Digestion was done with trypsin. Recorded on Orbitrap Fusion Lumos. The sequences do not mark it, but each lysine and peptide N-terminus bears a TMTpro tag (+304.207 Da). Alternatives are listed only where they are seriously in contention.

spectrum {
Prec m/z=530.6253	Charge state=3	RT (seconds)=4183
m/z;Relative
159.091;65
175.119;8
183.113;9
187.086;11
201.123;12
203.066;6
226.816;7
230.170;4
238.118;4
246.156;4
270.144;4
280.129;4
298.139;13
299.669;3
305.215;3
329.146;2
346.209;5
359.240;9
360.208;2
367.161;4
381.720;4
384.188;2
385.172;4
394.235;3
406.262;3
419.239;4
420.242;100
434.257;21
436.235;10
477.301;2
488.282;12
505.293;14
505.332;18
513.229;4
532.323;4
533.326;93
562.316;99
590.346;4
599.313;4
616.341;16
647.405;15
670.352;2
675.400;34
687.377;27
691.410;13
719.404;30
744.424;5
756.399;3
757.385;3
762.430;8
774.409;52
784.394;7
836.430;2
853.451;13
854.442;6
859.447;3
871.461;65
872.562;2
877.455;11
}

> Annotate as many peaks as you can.
175.119: y1+ +R
246.156: y2+ +A
359.240: y3+ +I
488.282: y4+ +E
616.341: y5+ +Q
687.377: y6+ +A
774.409: y7+ +S
871.461: y8+ +P
436.235: y8++
420.242: b1+ +D
533.326: b2+ +I
719.404: b3+ +W
599.313: y5-NH3+
299.669: y5-H2O++
670.352: y6-NH3+
756.399: y7-H2O+
757.385: y7-NH3+
853.451: y8-H2O+
854.442: y8-NH3+
505.332: a2+
691.410: a3+
329.146: int(AQE)
384.188: int(PSAQ)
513.229: int(PSAQE)
159.091: imm(W)
305.215: intact tag

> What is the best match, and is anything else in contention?
DIWPSAQEIAR
Est. probability: 0.99
Other possibilities: none close